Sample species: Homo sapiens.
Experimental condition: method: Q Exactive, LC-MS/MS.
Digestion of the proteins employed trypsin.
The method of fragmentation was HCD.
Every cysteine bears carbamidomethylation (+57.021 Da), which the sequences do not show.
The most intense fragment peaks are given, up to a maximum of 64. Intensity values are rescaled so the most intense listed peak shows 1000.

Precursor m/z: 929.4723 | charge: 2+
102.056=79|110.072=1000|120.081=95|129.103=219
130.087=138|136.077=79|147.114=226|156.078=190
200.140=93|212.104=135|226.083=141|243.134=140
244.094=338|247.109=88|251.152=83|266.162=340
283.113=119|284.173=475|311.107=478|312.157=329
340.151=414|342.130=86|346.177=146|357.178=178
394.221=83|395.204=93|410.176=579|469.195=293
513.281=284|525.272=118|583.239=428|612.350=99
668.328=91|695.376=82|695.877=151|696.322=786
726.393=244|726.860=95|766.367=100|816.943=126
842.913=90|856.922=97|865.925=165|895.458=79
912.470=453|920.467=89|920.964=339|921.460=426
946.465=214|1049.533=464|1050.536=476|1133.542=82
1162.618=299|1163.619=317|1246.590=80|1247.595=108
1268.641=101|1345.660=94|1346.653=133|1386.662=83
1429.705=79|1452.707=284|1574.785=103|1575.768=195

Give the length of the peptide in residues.
15 residues long.

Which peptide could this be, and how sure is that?
1) [Gln->pyro-Glu]-QDIENILHWNVTQHK	99%

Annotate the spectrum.
- E immonium, 102.056
- H immonium, 110.072
- y(1)-H2O, 129.103
- y(1)-NH3, 130.087
- y(1), 147.114
- int(EN-H2O), 226.083
- int(IE), 243.134
- int(EN), 244.094
- int(LH), 251.152
- y(2)-H2O, 266.162
- y(2), 284.173
- a(3), 312.157
- b(3), 340.151
- int(IEN), 357.178
- y(3)-H2O, 394.221
- y(3)-NH3, 395.204
- b(4), 469.195
- y(4), 513.281
- y(8) 2+, 525.272
- b(5), 583.239
- y(5), 612.350
- a(6), 668.328
- y(11) 2+, 695.376
- b(6), 696.322
- y(6), 726.393
- y(7), 912.470
- precursor-H2O 2+, 920.467
- precursor-NH3 2+, 920.964
- precursor-NH3 2+ iso1, 921.460
- b(8), 946.465
- y(8), 1049.533
- y(8) iso1, 1050.536
- y(9), 1162.618
- y(9) iso1, 1163.619
- b(10), 1246.590
- b(10) iso1, 1247.595
- b(11), 1345.660
- b(11) iso1, 1346.653

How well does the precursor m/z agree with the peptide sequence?
The theoretical m/z is 929.4657, which gives an error of +7.0 ppm.

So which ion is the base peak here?
m/z 110.072 is H immonium: the immonium ion of histidine.

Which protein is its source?
Cytoplasmic aconitate hydratase (ACO1, P21399), residues 58 to 72.